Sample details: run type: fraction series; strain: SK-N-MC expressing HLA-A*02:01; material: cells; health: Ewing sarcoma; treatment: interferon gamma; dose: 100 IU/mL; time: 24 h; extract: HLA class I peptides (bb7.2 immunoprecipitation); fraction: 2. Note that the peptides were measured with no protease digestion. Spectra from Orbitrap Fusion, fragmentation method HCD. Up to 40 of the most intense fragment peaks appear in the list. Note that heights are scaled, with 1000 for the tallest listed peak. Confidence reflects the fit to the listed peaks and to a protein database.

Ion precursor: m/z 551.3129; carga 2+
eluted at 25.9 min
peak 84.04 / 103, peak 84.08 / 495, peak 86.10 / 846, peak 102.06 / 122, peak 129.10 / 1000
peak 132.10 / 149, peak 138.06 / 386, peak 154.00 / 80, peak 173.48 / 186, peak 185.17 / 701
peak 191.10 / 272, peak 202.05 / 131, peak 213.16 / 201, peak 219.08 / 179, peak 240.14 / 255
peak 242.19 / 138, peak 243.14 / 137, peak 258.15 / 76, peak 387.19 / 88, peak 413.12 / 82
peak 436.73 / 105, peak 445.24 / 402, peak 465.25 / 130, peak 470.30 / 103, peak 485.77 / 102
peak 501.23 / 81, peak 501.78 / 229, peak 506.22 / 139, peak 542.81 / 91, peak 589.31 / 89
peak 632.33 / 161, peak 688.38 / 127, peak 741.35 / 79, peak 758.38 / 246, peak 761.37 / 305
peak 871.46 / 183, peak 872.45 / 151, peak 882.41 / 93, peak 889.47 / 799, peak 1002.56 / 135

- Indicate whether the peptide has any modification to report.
  No modification to report.

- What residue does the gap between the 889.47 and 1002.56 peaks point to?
  Difference 113.09, in line with leucine or isoleucine (L/I) (residue mass 113.08).

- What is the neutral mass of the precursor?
  1100.611 Da, obtained as 2 × (m/z − 1.00728).

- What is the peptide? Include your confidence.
  VLKEKENEL
Match probability: 0.99
Next best: none in contention

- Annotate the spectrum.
  imm. E-18 at 84.04 | imm. K-17 at 84.08 | imm. L/I at 86.10 | imm. E at 102.06 | y1 at 132.10 | a2 at 185.17 | b2 at 213.16 | internal-KE-18 at 240.14 | internal-LK at 242.19 | y2-18 at 243.14 | internal-KE at 258.15 | internal-EKE at 387.19 | y7-17^2 at 436.73 | y7^2 at 445.24 | b4 at 470.30 | b8^2 at 485.77 | internal-EKEN at 501.23 | y8^2 at 501.78 | precursor-17^2 at 542.81 | y5 at 632.33 | y6 at 761.37 | y7-18 at 871.46 | y7-17 at 872.45 | y7 at 889.47 | y8 at 1002.56

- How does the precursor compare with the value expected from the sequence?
  With a calculated m/z of 551.3111, the error comes to +3.2 ppm.

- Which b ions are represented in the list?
  b2, b4 and b8.

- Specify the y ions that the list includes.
  y1, y5, y6, y7 and y8.